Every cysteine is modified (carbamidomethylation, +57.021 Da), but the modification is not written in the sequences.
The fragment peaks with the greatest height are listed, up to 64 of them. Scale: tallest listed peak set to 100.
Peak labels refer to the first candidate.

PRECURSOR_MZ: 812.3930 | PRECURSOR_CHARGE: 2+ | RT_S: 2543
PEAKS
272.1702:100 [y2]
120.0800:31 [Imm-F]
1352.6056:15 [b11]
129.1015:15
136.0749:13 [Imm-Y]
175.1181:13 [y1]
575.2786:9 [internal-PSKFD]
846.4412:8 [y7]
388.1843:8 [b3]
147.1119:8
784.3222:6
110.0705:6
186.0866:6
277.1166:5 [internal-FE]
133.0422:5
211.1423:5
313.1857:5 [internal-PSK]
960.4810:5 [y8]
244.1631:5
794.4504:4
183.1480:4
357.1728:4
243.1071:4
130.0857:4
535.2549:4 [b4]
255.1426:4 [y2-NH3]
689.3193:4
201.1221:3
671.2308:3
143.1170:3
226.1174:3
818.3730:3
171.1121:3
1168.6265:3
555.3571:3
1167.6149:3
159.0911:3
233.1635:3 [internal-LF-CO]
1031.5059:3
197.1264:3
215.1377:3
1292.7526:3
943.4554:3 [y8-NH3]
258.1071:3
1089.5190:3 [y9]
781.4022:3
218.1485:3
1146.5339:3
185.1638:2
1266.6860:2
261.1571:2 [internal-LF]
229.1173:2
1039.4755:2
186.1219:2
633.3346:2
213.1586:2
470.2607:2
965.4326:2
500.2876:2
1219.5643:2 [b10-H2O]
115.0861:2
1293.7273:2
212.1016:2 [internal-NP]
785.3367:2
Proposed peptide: [Gln->pyro-Glu]-QYLFENPSKFDPR
Reliability: 0.99
Mass error: -0.9 ppm
Matched intensity: 59%
Bonds covered: 6 of 12
Observed mass: 1622.771 Da
Order taken from the database: Q1-L3, P7-D11

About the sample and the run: Sample details: organism: human gut metagenome; material: feces (ex vivo cultured gut microbiota). The peptides result from digestion with trypsin. The instrument was Orbitrap Exploris 480, and the fragmentation method was HCD.